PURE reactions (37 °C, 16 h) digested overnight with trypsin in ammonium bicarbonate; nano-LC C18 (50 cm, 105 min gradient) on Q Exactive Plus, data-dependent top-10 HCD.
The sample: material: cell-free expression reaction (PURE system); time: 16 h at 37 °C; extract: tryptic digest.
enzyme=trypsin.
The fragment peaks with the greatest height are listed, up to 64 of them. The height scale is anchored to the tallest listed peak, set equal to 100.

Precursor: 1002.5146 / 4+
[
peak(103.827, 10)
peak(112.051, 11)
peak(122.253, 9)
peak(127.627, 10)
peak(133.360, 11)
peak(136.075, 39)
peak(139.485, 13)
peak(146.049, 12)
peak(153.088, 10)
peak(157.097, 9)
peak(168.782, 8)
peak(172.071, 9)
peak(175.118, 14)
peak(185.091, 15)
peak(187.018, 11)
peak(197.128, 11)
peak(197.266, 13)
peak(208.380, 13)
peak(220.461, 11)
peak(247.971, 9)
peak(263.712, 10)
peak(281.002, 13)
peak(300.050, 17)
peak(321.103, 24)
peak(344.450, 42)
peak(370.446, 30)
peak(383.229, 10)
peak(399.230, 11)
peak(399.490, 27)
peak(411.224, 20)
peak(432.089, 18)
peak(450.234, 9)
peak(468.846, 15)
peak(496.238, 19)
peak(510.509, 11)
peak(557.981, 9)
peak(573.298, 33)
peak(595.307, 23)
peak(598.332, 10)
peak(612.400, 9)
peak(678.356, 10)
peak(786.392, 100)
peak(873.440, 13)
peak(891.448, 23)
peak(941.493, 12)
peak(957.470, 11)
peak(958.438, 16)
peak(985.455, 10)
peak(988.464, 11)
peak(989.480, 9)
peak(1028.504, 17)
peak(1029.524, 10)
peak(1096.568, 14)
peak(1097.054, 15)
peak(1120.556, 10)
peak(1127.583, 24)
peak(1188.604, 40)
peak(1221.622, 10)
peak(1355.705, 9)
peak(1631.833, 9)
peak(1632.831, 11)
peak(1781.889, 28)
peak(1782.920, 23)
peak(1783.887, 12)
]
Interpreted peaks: 175.118 [y1], 573.298 [y5], 873.440 [y8], 988.464 [y9], 1781.889 [y17], 891.448 [y17++], 1096.568 [y21++], 1188.604 [y23++], 399.230 [b4], 598.332 [b6], 957.470 [b9], 1028.504 [b10], 1127.583 [b11], 1355.705 [b13], 678.356 [b13++], 1631.833 [b15], 989.480 [y19-H2O++], 411.224 [int(PVDV)], 496.238 [int(PSPVD)], 595.307 [int(PSPVDV)], 136.075 [immonium Y], 1632.831 [b15 13C]
Sequences that fit:
* NKGVQAMLDAVIDYLPSPVDVPAINGILDDGKDTPAER | probable, 90%
Monoisotopic mass: 4006.0357 Da
Matched intensity: 38%
Protein: Elongation factor G (fusA, P0A6N0)
Stretches of unproven order: N1-V4, Q5-A6, M7-D9, I12-D13, Y14-L15, P16-S17, P18-V21, P22-D29, G31-D33, T34-E37